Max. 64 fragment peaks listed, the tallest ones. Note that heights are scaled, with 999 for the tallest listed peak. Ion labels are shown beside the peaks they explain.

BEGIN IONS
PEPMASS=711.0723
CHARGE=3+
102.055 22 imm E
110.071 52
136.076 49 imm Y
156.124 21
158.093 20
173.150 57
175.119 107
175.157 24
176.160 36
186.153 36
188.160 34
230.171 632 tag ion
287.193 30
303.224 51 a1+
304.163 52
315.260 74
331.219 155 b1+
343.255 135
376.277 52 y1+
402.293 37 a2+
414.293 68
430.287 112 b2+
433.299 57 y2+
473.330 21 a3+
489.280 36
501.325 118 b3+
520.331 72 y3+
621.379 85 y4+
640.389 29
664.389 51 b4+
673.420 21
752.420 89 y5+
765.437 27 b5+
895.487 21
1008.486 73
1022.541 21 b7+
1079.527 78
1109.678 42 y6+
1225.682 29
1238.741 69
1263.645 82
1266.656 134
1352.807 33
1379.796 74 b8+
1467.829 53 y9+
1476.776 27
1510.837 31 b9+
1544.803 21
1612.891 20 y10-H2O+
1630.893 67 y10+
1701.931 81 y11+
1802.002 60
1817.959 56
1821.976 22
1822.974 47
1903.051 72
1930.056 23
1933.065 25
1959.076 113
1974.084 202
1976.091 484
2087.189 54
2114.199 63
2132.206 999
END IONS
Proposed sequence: [TMT6plex]-TVAYTEQK[TMT6plex]MTSGK[TMT6plex]
How sure: high, 99%
Modified residues: a TMT 6/10/11-plex tag on the N-terminus, a TMT 6/10/11-plex tag on K8 and a TMT 6/10/11-plex tag on K13 | Theoretical neutral mass: 2130.1963 Da | Share of listed intensity explained: 36% | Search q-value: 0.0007 | Protein match: Protein disulfide-isomerase A3 (PDIA3, P30101) | Neutral mass: 2130.195 Da | Stretches of unproven order: E6-Q7

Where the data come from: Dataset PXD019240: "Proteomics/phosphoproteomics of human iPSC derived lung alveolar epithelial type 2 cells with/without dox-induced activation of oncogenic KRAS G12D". The specimen is from Homo sapiens. The sample: strain: iPSC line with NKX2-1 GFP and SFTPC tdTomato reporters; material: iPSC-derived alveolar epithelial type 2 cells; genotype: doxycycline-inducible KRAS G12D in AAVS1; extract: whole proteome; tmt mix: doxycycline vs vehicle. Digestion: trypsin. The mass spectrometer was Q Exactive HF-X. Charge deconvolution was applied to those fragments whose charge was readable.